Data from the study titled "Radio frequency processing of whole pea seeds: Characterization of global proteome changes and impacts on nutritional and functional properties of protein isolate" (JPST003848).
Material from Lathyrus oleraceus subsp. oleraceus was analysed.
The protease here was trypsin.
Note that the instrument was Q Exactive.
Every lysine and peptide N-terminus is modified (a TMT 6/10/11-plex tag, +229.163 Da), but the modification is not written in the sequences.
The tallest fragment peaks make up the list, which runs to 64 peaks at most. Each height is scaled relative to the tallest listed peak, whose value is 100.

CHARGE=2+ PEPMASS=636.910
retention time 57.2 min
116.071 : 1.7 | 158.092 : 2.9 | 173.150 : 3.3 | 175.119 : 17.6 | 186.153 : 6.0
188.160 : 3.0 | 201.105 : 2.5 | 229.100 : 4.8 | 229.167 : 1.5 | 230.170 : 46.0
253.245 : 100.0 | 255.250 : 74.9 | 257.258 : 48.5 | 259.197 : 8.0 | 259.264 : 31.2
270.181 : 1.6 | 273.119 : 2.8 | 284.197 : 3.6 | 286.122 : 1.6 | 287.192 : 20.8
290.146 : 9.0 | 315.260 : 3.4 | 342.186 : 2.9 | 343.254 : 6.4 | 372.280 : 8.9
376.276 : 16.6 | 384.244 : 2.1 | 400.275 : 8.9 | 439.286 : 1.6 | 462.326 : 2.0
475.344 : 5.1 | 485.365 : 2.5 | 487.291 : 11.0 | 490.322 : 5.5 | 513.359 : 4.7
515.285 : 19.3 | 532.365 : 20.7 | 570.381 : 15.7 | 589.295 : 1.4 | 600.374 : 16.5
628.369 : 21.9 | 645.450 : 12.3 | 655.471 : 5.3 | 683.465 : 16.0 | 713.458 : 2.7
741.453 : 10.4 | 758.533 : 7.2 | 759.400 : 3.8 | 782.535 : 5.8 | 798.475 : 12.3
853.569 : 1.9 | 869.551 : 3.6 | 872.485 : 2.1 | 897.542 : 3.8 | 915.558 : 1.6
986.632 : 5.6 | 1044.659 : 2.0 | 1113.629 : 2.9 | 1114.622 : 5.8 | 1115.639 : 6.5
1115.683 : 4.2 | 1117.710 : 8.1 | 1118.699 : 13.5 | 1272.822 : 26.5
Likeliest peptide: GPMLLGVK
Assignment confidence: secure
Monoisotopic mass: 1271.8041 Da
Backbone bonds with an ion: 7 of 7
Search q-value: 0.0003
Neutral mass: 1271.805 Da
Explained peaks:
116.071 : 1.7 <?> | 158.092 : 2.9 <?> | 173.150 : 3.3 <?> | 175.119 : 17.6 <?> | 186.153 : 6.0 <?>
188.160 : 3.0 <?> | 201.105 : 2.5 <?> | 229.100 : 4.8 <?> | 229.167 : 1.5 <?> | 230.170 : 46.0 <tag ion>
253.245 : 100.0 <?> | 255.250 : 74.9 <?> | 257.258 : 48.5 <?> | 259.197 : 8.0 <a1> | 259.264 : 31.2 <?>
270.181 : 1.6 <int. LGV> | 273.119 : 2.8 <?> | 284.197 : 3.6 <int. LLG> | 286.122 : 1.6 <?> | 287.192 : 20.8 <b1>
290.146 : 9.0 <?> | 315.260 : 3.4 <?> | 342.186 : 2.9 <int. PML> | 343.254 : 6.4 <?> | 372.280 : 8.9 <?>
376.276 : 16.6 <y1> | 384.244 : 2.1 <b2> | 400.275 : 8.9 <?> | 439.286 : 1.6 <?> | 462.326 : 2.0 <?>
475.344 : 5.1 <y2> | 485.365 : 2.5 <?> | 487.291 : 11.0 <a3> | 490.322 : 5.5 <?> | 513.359 : 4.7 <?>
515.285 : 19.3 <b3> | 532.365 : 20.7 <y3> | 570.381 : 15.7 <?> | 589.295 : 1.4 <?> | 600.374 : 16.5 <a4>
628.369 : 21.9 <b4> | 645.450 : 12.3 <y4> | 655.471 : 5.3 <?> | 683.465 : 16.0 <?> | 713.458 : 2.7 <a5>
741.453 : 10.4 <b5> | 758.533 : 7.2 <y5> | 759.400 : 3.8 <?> | 782.535 : 5.8 <?> | 798.475 : 12.3 <b6>
853.569 : 1.9 <?> | 869.551 : 3.6 <a7> | 872.485 : 2.1 <?> | 897.542 : 3.8 <b7> | 915.558 : 1.6 <?>
986.632 : 5.6 <y7> | 1044.659 : 2.0 <?> | 1113.629 : 2.9 <?> | 1114.622 : 5.8 <?> | 1115.639 : 6.5 <?>
1115.683 : 4.2 <?> | 1117.710 : 8.1 <?> | 1118.699 : 13.5 <?> | 1272.822 : 26.5 <?>
Looks chimeric with: GIIGLVAEDR/2 at m/z 636.38, with y1 175.12, y2 290.15, b2 400.28, b3 513.36, b4 570.38, y5 589.30, b5 683.47, y7 759.40, b6 782.54, b7 853.57, y8 872.49